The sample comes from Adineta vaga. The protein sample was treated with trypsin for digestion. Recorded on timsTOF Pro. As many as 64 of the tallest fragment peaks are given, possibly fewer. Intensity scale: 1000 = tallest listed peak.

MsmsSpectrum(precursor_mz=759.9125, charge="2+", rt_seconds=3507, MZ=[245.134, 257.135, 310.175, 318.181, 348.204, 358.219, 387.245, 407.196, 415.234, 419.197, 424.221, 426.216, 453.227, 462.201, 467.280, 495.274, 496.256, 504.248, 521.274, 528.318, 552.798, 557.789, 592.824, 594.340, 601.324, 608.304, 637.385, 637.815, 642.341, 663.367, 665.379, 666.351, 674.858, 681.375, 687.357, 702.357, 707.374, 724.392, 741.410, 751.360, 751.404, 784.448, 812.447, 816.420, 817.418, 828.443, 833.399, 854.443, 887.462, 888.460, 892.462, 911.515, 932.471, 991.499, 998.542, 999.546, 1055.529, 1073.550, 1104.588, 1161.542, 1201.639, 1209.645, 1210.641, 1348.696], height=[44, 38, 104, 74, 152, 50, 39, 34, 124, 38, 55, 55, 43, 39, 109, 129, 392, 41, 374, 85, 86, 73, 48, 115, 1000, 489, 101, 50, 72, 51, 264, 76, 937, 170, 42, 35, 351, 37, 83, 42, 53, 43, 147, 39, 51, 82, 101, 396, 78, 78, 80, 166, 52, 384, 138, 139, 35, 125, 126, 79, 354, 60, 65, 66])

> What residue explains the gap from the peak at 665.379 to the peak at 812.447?
Observed 147.068, residue mass 147.068, matched to phenylalanine (F).

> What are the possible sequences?
AVFPIHFVSPNYK [confident, 99%]

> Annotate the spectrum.
310.18: y2
424.22: y3
521.27: y4
608.30: y5
707.37: y6
854.44: y7
991.50: y8
496.26: y8++
1104.59: y9
552.80: y9++
1201.64: y10
601.32: y10++
1348.70: y11
674.86: y11++
724.39: y12++
318.18: b3
415.23: b4
528.32: b5
665.38: b6
812.45: b7
911.52: b8
998.54: b9
1209.65: b11
407.20: y3-NH3
504.25: y4-NH3
666.35: y11-NH3++
637.39: a6
784.45: a7
751.40: prec-NH3++
348.20: internal PIH
462.20: internal SPNY
495.27: internal FPIH
594.34: internal PIHFV
681.38: internal PIHFVS
999.55: b9 isotope
1210.64: b11 isotope